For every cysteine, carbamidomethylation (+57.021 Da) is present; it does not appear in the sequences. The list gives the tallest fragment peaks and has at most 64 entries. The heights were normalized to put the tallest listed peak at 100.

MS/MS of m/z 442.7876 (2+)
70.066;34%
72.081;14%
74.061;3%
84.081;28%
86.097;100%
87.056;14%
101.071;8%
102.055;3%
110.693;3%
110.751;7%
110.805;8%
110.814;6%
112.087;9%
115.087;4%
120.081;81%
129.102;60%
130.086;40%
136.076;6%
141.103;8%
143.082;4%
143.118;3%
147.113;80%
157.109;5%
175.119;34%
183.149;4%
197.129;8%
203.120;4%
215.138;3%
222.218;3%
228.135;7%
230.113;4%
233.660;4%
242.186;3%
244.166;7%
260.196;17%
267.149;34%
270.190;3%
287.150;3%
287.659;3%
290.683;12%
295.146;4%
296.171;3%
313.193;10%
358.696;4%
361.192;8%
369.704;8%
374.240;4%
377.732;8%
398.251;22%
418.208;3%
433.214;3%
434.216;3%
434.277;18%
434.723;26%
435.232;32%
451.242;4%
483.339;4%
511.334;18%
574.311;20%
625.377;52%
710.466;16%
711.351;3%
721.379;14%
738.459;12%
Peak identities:
84.081	imm. K-17
86.097	imm. L/I
87.056	imm. N
101.071	imm. Q
112.087	imm. R-17
129.102	y1-18
130.086	y1-17
147.113	y1
242.186	y2-18
244.166	y4^2
260.196	y2
270.190	b2
313.193	b5^2
374.240	y3
398.251	b3
434.277	parent-17^2
483.339	a4
511.334	b4
625.377	b5
710.466	a6
738.459	b6
Sequence: RIQINIK (98%)
Molecular formula: C39H73N13O10 | Monoisotopic mass: 883.5603 Da | Cleavages seen: 5 of 6 | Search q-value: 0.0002 | Order taken from the database: R1-I2

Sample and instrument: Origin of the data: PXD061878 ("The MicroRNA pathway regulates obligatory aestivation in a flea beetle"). Biological source: Psylliodes chrysocephalus. Recorded for this sample: material: whole body, adult females (pool of 4). Enzymatic digestion was performed using trypsin. Fragment spectra were generated by HCD and measured on Q Exactive.